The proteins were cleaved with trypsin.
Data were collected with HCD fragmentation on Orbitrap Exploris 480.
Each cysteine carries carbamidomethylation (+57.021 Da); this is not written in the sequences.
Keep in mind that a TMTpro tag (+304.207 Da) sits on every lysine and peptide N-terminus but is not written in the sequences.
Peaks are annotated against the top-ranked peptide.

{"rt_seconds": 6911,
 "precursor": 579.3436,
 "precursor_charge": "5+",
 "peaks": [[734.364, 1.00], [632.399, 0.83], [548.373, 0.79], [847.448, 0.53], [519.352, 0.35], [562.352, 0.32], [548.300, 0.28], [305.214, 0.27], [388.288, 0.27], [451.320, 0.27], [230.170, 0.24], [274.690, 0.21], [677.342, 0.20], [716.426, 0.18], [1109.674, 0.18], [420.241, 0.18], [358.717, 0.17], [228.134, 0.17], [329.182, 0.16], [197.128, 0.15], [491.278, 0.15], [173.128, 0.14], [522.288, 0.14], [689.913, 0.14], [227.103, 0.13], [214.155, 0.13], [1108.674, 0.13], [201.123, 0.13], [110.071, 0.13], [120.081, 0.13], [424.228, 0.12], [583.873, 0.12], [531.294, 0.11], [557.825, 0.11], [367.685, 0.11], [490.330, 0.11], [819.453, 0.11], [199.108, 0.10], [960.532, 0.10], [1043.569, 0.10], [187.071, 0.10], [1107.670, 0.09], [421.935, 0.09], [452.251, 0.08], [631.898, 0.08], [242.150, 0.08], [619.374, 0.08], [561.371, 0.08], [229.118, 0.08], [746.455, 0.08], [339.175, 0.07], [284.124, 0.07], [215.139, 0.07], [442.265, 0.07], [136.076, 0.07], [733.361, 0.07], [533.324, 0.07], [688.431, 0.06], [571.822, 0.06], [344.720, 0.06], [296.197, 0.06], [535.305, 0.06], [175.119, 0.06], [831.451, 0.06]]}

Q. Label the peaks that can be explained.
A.
451.320 → y1 +K
548.373 → y2 +P
274.690 → y2²⁺
519.352 → y4²⁺ +GK
583.873 → y5²⁺ +E
632.399 → y6²⁺ +P
421.935 → y6³⁺
689.913 → y7²⁺ +D
746.455 → y8²⁺ +L
1108.674 → y15²⁺
420.241 → b1 +D
491.278 → b2 +A
548.300 → b3 +G
677.342 → b4 +E
734.364 → b5 +G
847.448 → b6 +L
960.532 → b7 +L
1043.569 → b8-H2O
819.453 → a6
173.128 → internal TV-CO
187.071 → internal GE
197.128 → internal LT-H2O
199.108 → internal PE-CO
201.123 → internal TV
214.155 → internal QI-CO
215.139 → internal LT
227.103 → internal PE
228.134 → internal VQ
229.118 → internal LD
242.150 → internal QI
284.124 → internal PEG
329.182 → internal TVQ
442.265 → internal LTVQ
490.330 → internal GK
619.374 → internal EGK
716.426 → internal PEGK
305.214 → cleaved tag

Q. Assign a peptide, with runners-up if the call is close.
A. DAGEGLLTVQILDPEGKPK
Reliability: very high, 99%

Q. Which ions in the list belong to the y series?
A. y1, y2, y4, y5, y6, y7, y8 and y15.

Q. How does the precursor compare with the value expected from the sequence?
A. theoretical_mz=579.3431; error=+0.9 ppm.